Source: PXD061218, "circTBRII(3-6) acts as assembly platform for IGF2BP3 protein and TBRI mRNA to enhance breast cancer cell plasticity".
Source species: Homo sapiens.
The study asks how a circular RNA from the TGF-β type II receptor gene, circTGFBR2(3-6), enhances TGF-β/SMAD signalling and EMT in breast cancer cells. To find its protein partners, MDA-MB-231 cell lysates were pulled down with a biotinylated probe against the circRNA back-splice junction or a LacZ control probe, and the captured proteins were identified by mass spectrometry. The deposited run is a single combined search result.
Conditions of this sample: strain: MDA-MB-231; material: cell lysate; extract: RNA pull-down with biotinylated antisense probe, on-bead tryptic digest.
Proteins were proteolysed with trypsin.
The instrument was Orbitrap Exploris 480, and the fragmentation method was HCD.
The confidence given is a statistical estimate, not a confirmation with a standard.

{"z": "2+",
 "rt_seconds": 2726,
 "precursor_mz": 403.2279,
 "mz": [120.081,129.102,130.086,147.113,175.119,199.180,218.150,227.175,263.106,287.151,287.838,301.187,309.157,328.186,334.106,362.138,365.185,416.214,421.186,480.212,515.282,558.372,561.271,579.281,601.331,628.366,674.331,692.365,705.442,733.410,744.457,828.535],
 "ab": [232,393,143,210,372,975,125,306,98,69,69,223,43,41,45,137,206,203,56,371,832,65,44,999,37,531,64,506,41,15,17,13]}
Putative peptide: ILVDM(ox)AK
Probability: 99%
Mods: oxidation on M5 | Calculated monoisotopic mass: 804.4415 Da | Intensity explained: 84% | Cleavages seen: 6 of 6 | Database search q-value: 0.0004 | Protein: Bifunctional 3'-5' exonuclease/ATP-dependent helicase WRN (WRN, Q14191) | Protein positions: 1183-1189 | Taxon: Homo sapiens | Order not shown by the fragments: none
Fragment ions: 129.102 is y1-H2O; 130.086 is y1-NH3; 147.113 is y1; 199.180 is a2; 218.150 is y2; 227.175 is b2; 301.187 is y3-CH4SO; 328.186 is LVD internal; 334.106 is DM(ox)A internal; 362.138 is VDM(ox) internal; 365.185 is y3; 416.214 is y4-CH4SO; 480.212 is y4; 515.282 is y5-CH4SO; 561.271 is y5-H2O; 579.281 is y5; 628.366 is y6-CH4SO; 692.365 is y6